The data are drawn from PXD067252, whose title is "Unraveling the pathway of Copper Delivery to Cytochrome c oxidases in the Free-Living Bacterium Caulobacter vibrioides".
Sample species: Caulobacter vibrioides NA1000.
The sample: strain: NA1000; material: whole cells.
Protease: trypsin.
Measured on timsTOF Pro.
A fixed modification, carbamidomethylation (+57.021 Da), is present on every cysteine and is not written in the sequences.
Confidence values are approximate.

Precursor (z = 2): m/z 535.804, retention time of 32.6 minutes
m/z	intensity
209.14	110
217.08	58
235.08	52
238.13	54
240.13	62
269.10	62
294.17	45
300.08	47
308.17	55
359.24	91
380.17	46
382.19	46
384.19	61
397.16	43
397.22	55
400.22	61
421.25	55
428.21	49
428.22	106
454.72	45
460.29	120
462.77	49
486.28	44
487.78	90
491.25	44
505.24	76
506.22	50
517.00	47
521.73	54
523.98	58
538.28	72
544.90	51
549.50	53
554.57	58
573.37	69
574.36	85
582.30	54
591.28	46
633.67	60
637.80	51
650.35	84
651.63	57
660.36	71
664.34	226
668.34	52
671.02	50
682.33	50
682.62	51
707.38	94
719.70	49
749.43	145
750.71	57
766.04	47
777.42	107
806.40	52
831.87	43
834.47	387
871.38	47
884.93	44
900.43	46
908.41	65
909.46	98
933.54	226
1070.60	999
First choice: HVAIDGALFK, probability 0.99
Molecular formula: C50H79N13O13 | Calculated monoisotopic mass: 1069.5920 Da | Share of listed intensity explained: 45% | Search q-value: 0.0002 | Protein match: Thioredoxin reductase (CCNA_03013, A0A0H3CAI8) | Residues: 150-159 | Organism: Caulobacter vibrioides | Measured neutral mass: 1069.593 Da | Residues the ladder does not order: D5-A7, F9-K10
Matched peaks: 650.35 is y6, 834.47 is y8, 933.54 is y9, 308.17 is b3, 421.25 is b4, 664.34 is b7, 777.42 is b8, 460.29 is y4-H2O, 209.14 is a2, 749.43 is a8, 1070.60 is precursor